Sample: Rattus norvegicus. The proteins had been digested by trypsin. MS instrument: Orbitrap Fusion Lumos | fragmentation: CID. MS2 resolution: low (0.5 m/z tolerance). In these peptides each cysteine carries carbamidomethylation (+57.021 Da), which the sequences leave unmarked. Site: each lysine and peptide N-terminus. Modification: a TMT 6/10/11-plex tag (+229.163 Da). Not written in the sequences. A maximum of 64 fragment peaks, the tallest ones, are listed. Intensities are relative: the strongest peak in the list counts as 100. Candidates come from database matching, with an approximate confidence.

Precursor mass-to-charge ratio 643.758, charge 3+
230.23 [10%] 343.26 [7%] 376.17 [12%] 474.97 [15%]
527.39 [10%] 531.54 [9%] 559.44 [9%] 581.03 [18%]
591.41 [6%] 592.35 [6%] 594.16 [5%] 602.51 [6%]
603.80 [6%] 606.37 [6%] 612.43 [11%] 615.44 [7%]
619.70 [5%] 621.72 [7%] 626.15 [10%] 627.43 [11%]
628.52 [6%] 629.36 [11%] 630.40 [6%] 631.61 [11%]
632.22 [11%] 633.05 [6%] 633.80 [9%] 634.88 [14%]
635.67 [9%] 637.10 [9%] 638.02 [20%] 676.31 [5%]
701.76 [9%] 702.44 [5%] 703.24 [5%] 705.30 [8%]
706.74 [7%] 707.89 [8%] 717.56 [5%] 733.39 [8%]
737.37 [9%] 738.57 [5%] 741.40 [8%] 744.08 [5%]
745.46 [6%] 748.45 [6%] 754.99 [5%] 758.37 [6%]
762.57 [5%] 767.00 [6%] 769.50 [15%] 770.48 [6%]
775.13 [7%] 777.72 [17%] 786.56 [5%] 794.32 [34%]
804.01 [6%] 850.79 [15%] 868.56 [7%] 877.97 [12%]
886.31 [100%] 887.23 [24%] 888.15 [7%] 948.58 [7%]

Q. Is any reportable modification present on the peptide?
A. No, nothing to report.

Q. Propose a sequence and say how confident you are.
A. IALLEVLSQKK (confidence 0.99)

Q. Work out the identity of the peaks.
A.
- 794.32: y10++
- 638.02: precursor-H2O+++
- 581.03: y6++
- 777.72: b10++
- 769.50: b5
- 474.97: y4++
- 376.17: y1
- 612.43: a4
- 527.39: b3
- 531.54: y5++
- 701.76: y8++
- 733.39: y2
- 948.58: y4
- 868.56: b6
- 343.26: b1
- 770.48: b5 isotope

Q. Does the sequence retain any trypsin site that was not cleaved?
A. Total missed: 1 (after K10).

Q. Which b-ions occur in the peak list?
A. b1, b3, b5, b6 and b10.